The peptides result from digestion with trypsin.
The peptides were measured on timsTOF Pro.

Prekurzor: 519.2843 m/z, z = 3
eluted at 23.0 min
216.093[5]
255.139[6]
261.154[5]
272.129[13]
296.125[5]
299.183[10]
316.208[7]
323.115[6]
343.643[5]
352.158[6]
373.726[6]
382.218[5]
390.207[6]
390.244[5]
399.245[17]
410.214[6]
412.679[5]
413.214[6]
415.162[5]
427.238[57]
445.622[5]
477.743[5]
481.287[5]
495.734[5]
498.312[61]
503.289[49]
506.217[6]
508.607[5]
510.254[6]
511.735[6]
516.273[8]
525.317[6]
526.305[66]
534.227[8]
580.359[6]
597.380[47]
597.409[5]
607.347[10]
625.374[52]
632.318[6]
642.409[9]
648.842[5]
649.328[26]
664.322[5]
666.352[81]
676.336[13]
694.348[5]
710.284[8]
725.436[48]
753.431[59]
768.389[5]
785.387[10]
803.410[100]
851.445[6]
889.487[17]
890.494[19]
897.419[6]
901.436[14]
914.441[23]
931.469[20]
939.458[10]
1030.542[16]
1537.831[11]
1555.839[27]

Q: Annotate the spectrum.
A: 390.207: y3 +NTR, 503.289: y4 +L, 666.352: y5 +Y, 803.410: y6 +H, 931.469: y7 +Q, 1030.542: y8 +V, 299.183: b3 +RAA, 427.238: b4 +Q, 526.305: b5 +V, 625.374: b6 +V, 753.431: b7 +Q, 890.494: b8 +H, 649.328: y5-NH3, 914.441: y7-NH3, 410.214: b4-NH3, 399.245: a4, 498.312: a5, 597.380: a6, 725.436: a7, 1555.839: precursor

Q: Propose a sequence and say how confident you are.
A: RAAQVVQHYLNTR
ID confidence: 99%